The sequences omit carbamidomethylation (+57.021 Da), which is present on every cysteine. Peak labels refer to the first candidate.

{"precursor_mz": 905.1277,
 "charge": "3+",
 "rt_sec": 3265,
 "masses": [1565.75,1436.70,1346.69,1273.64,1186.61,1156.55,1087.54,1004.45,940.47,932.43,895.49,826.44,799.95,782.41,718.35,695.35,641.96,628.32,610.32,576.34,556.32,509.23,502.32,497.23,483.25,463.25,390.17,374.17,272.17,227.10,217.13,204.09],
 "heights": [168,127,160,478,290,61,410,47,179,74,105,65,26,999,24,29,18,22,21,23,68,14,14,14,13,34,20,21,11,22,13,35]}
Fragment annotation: y2 +PR = 272.17, y6 = 556.32, y9 +IPE = 895.49, b7 = 628.32, b9 +PG = 782.41, b7-H2O = 610.32
Sequence: AEVGLSAPGSFTVEVDASTIPEGAGVPR (0.60)
Likely also present: FPEYSVFNSYLSQTK, 2+, precursor 905.44. Ions: b3 = 374.17, y9 = 1087.54, y10 = 1186.61, y12 = 1436.70, y13 = 1565.75

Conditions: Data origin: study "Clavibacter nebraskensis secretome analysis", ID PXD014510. The sample was taken from Clavibacter nebraskensis NCPPB 2581. Secretomes of a highly aggressive and a weakly aggressive Clavibacter nebraskensis strain were compared after growth in host (corn) and non-host (tomato) xylem sap. The design crosses two strains with two xylem sap media, with biological replicates, analysed by bottom-up proteomics. Conditions of this sample: material: bacterial secretome; strain: DOAB232 (weakly aggressive); medium: tomato xylem sap (non-host). Cleavage enzyme: trypsin. Measurements were performed with Q Exactive as the instrument.